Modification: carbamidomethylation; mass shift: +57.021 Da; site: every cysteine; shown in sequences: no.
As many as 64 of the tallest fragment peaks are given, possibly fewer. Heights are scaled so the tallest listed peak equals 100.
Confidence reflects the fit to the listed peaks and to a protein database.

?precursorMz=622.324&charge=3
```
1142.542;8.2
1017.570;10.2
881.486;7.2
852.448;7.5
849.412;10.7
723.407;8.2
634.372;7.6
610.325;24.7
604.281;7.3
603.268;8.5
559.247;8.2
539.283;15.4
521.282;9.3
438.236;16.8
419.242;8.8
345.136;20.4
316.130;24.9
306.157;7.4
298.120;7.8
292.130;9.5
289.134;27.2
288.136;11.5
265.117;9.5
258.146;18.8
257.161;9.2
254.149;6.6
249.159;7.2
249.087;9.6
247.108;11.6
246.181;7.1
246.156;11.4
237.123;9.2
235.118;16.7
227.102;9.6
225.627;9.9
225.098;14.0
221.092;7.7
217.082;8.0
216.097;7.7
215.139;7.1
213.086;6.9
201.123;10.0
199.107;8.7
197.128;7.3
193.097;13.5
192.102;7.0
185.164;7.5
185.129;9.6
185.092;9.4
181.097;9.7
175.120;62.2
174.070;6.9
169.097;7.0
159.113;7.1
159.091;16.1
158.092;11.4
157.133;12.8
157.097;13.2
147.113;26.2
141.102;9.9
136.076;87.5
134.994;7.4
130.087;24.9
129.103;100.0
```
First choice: KSPHALYSEELATYQK
Reliability: 99%
Close rivals: none close
Share of listed intensity explained: 44% | Bonds covered: 10 of 15 | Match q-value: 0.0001 | Source protein: Argininosuccinate synthase (argG, Q1Q1A9) | Taxon: Kuenenia stuttgartiensis | Observed mass: 1863.950 Da | Residues the ladder does not order: K1-P3, Y7-E9, Y14-Q15
Labelled peaks: 147.113 y1 +K, 438.236 y3 +YQ, 539.283 y4 +T, 610.325 y5 +A, 723.407 y6 +L, 852.448 y7 +E, 157.097 b3^2+ +KSP, 225.627 b4^2+ +H, 521.282 b5 +A, 634.372 b6 +L, 1142.542 b10, 129.103 y1-H2O, 130.087 y1-NH3, 257.161 y2-H2O, 258.146 y2-NH3, 199.107 b2-NH3, 306.157 PHA internal, 419.242 PHAL internal, 136.076 imm. Y

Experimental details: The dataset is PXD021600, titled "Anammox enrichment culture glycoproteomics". Species in the dataset: Candidatus Kuenenia stuttgartensis and Candidatus Brocadia sapporoensis. Sample conditions: material: enrichment culture biomass. The sample was digested using trypsin. Instrument: Q Exactive (fragmentation by HCD).